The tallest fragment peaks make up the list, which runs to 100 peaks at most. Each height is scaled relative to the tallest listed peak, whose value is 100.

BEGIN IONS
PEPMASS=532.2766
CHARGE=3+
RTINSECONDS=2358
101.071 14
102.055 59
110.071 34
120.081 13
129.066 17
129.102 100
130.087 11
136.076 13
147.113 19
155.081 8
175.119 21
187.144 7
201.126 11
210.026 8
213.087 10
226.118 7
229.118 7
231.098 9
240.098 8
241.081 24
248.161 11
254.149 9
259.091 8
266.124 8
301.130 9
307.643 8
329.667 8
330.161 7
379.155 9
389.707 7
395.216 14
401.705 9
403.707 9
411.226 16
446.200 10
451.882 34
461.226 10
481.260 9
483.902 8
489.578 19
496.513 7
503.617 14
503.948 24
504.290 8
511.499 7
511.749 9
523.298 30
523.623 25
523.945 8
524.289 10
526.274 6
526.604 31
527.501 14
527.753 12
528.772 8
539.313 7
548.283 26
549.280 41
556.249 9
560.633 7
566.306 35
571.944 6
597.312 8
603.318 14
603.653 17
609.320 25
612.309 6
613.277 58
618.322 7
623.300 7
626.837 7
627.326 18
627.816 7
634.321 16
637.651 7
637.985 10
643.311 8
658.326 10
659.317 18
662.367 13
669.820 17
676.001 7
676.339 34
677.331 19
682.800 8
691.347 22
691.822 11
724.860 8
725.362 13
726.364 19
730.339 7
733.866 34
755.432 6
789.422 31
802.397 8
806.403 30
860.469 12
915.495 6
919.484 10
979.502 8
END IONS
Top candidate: KKDFDTAIQHYTK [90%]
Elemental formula: C72H111N19O22 | Mass error: -4.5 ppm | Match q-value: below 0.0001
Peak labels: 101.071 [immonium Q]; 110.071 [immonium H]; 120.081 [immonium F]; 129.102 [b2++]; 130.087 [y1-NH3]; 136.076 [immonium Y]; 147.113 [y1]; 248.161 [y2]; 329.667 [y5-H2O++]; 330.161 [y5-NH3++]; 395.216 [y6++]; 403.707 [b7++]; 411.226 [y3]; 481.260 [y8++]; 489.578 [y12+++]; 526.274 [p-H2O+++]; 526.604 [p-NH3+++]; 548.283 [y4]; 612.309 [y10++]; 634.321 [b5]; 658.326 [y5-H2O]; 659.317 [y5-NH3]; 669.820 [y11++]; 676.339 [y5]; 724.860 [b12++]; 725.362 [y12-NH3++]; 733.866 [y12++]; 789.422 [y6]; 806.403 [b7]; 860.469 [y7]; 919.484 [b8]

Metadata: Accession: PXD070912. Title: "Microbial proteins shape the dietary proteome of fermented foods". Metaproteomic survey of 17 fermented foods, each analysed in triplicate, to measure how much microbial protein contributes to the food proteome. This subset holds three tempeh runs. Sample conditions: material: tempeh; extract: SDS lysate, S-Trap tryptic peptides. The peptides come from proteins digested with trypsin. Peptides were fragmented with HCD and the spectra were recorded on Orbitrap Exploris 480.